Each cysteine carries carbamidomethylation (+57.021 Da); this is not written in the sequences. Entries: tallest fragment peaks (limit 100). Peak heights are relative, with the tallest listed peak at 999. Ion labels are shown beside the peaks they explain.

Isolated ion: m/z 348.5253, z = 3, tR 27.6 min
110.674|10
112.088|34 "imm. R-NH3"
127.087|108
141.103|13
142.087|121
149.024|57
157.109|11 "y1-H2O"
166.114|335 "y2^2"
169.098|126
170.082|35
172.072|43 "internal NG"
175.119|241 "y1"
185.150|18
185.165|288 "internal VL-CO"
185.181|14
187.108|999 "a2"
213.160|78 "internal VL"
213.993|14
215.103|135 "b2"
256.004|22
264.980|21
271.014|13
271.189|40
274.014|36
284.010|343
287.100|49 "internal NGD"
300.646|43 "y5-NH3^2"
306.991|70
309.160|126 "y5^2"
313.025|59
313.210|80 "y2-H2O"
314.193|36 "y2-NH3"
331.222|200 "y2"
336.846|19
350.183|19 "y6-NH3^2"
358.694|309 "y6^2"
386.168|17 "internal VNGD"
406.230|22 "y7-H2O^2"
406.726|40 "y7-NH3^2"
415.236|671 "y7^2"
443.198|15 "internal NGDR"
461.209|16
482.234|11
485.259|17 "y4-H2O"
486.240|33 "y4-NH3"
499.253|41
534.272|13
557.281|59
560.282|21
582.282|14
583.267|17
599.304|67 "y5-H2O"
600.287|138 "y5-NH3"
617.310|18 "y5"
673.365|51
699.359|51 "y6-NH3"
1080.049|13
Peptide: DVLVNGDRR (prob. 99%)
Mods: none | Molecular formula: C42H74N16O15 | Calculated monoisotopic mass: 1042.5520 Da | Matched intensity: 75% | Bonds covered: 5 of 8 | Species: Homo sapiens | Order not fixed by the main ion series: D1-V2, N5-D7

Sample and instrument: The specimen is from Homo sapiens. The proteins were cleaved with trypsin. The peptide ions were fragmented by HCD.